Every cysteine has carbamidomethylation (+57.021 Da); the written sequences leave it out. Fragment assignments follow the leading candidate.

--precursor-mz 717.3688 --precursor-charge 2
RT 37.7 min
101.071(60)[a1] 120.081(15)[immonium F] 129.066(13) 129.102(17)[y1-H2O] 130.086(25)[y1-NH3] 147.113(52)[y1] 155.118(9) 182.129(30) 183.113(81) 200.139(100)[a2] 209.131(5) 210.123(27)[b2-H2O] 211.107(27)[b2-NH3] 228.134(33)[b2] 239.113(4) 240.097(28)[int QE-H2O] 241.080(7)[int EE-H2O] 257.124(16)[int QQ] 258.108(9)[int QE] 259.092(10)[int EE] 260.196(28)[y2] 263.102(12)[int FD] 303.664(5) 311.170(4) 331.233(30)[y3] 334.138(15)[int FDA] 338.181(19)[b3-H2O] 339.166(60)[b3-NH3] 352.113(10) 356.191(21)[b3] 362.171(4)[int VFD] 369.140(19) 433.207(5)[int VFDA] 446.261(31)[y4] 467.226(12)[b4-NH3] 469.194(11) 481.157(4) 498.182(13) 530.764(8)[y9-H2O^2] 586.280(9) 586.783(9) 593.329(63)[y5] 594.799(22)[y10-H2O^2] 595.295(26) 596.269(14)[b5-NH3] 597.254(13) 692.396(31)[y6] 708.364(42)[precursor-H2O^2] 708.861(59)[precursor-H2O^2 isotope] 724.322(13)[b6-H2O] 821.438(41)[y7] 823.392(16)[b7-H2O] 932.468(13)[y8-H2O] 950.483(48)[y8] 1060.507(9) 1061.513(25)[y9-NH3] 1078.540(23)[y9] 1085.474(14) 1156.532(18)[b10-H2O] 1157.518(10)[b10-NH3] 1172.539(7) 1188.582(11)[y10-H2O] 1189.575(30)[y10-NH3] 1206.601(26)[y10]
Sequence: QVQQEEVFDAIK
Probability: 99%
Modified residues: none; Chemical formula: C63H100N16O22; Theoretical neutral mass: 1432.7198 Da; Mass error: +2.3 ppm; Bond coverage: 10 of 11; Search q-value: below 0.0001; Measured neutral mass: 1432.723 Da; Stretches of unproven order: Q1-V2

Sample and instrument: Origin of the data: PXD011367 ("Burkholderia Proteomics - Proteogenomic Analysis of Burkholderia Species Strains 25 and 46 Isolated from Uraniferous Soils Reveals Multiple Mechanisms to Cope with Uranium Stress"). The sample derives from Burkholderia sp. H5.7(2011). Experimental condition: strain: SRS-46; genome: SAMN08567954; material: cells; treatment: untreated (no uranium); dose: 0 µM uranium; time: 1 day; medium: 4 M medium with 0.04% yeast extract. Digestion protease: trypsin. MS used: Q Exactive.